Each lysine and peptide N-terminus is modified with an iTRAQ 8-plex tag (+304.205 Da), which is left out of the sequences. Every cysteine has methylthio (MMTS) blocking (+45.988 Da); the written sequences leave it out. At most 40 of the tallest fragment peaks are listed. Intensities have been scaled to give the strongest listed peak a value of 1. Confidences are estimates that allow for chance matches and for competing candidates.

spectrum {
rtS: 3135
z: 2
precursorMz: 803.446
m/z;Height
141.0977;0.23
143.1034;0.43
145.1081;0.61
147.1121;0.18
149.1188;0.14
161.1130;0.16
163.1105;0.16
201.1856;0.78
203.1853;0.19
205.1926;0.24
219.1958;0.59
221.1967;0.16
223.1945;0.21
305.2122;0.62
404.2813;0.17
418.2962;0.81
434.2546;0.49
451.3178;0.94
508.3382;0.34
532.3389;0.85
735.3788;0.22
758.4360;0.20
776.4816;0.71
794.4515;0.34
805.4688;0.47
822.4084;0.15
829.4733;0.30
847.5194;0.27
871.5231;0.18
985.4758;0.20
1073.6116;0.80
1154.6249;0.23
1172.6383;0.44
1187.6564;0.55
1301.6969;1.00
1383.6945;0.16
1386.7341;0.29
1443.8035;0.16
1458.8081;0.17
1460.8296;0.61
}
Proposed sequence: ETAESYLGK
Match confidence: confident
Also possible: none close
Modifications: only the fixed ones
Formula: C57[13C]14H116N16[15N]2O23
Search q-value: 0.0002
Neutral mass: 1604.877 Da
Residues whose order the peaks leave open: T2-E4
Fragment assignments: y1 = 451.32 | whole tag = 305.21 | b1 = 434.25 | y8 = 1172.64 | y2 = 508.34 | parent-H2O(2+) = 794.45 | y8-H2O = 1154.62 | b4 = 735.38 | b6 = 985.48 | y5 = 871.52 | b5 = 822.41
Probable co-eluting peptide: INPEAPLDK, 2+, precursor 802.98. Ions: b2 = 532.34 | b4 = 758.44 | y4 = 776.48 | b5 = 829.47 | y5 = 847.52 | y7 = 1073.61 | y8 = 1187.66

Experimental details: Species in the dataset: Lupinus albus and Lupinus mutabilis. The sample: material: embryonic axes; time: 96 h in vitro culture; medium: Heller medium. The digesting enzyme was trypsin. What were the spectra measured on? Q Exactive.